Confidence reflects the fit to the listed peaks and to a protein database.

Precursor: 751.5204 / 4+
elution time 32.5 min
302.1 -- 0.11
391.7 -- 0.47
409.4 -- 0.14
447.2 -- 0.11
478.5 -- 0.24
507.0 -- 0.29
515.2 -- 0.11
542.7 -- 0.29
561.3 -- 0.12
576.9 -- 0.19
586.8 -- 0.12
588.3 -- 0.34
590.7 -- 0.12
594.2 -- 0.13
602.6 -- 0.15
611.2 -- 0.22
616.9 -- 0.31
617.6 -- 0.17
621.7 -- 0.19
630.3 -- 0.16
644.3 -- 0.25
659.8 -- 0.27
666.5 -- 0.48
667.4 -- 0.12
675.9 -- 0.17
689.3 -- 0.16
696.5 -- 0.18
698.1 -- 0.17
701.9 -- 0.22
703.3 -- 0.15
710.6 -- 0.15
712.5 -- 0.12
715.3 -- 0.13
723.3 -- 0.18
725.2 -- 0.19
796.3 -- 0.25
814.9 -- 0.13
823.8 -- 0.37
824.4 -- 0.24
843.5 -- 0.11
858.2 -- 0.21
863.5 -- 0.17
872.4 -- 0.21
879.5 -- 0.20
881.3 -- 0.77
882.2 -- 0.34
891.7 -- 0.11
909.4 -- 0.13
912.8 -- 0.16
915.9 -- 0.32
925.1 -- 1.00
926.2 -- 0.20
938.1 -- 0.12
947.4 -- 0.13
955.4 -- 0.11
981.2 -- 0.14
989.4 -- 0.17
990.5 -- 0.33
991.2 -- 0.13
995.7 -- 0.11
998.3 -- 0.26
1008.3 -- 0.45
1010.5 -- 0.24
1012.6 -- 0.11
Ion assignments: [(925.1, "y15++"), (881.3, "y14++"), (391.7, "y6++"), (1008.3, "b9"), (823.8, "y13++"), (588.3, "y14+++"), (616.9, "y15+++"), (998.3, "y8 or y16++"), (561.3, "b5"), (447.2, "b4")]
Plausible peptides: {"C[Carbamidomethyl]NGDNDC[Carbamidomethyl]GDFSDEDDC[Carbamidomethyl]ESEPRPPC[Carbamidomethyl]R": "99%"}
PTMs: carbamidomethylation on C1, carbamidomethylation on C7, carbamidomethylation on C16 and carbamidomethylation on C24 | Monoisotopic mass: 3002.0444 Da | Precursor mass error: +2.7 ppm | Explained intensity: 30% | Bonds covered: 7 of 24 | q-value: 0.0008 | Source protein: Complement component C9 (C9, P02748) | Taxon: Homo sapiens | Residues whose order the peaks leave open: C1-D4, D6-D9, E13-E19, P20-R25

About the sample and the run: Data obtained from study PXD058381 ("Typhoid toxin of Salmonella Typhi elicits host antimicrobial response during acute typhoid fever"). Organism of origin: Homo sapiens. Experimental condition: material: blood plasma, immunodepleted of 14 abundant proteins. Cleavage enzyme: trypsin. Mass spectrometer: LTQ Orbitrap Elite. Fragmentation method: CID. Fragment tolerance: 0.5 m/z.